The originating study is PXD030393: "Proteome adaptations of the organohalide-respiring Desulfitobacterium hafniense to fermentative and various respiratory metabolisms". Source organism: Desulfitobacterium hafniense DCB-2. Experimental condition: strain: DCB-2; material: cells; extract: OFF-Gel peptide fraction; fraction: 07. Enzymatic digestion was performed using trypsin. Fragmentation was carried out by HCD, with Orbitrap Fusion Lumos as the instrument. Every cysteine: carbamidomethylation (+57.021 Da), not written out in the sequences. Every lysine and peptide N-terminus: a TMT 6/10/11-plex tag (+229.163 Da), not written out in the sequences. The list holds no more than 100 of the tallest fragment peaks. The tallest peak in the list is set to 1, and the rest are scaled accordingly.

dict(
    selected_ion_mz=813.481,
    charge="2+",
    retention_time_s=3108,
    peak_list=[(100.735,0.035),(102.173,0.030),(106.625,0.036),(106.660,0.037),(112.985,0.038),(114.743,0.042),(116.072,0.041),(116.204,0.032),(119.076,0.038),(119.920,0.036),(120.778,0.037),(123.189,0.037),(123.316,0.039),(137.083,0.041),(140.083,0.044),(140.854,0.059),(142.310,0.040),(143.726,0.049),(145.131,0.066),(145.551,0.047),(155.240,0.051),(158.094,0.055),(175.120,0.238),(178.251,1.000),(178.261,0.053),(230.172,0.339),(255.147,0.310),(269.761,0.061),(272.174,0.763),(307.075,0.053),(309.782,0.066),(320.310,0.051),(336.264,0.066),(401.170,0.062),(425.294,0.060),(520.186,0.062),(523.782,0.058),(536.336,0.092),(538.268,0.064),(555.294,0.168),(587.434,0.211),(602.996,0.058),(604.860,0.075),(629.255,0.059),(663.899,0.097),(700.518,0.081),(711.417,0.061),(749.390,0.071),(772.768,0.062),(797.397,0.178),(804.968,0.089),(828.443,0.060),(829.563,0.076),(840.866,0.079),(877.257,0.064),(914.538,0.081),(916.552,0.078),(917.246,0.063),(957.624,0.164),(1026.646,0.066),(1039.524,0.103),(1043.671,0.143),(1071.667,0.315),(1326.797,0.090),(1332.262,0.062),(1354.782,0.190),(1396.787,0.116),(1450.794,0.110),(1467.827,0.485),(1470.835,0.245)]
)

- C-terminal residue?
  Residue: arginine (R).

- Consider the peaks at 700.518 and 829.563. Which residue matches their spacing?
  It works out to 129.045, which fits glutamate (E) (residue mass 129.043).

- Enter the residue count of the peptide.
  Number of residues: 10.

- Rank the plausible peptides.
  KIEQNPGEPR, high

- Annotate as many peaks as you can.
  y1-17 (158.09) | y1 (175.12) | whole tag (230.17) | y2-17 (255.15) | y2 (272.17) | b5(2+) (536.34) | y5-17 (538.27) | y5 (555.29) | b1 (587.43) | b7-17(2+) (604.86) | b2 (700.52) | y7 (797.40) | precursor-17(2+) (804.97) | b3 (829.56) | b4 (957.62) | y9 (1039.52) | a5 (1043.67) | b5 (1071.67) | a8 (1326.80) | b8 (1354.78)

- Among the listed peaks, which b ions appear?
  b1, b2, b3, b4, b5 and b8.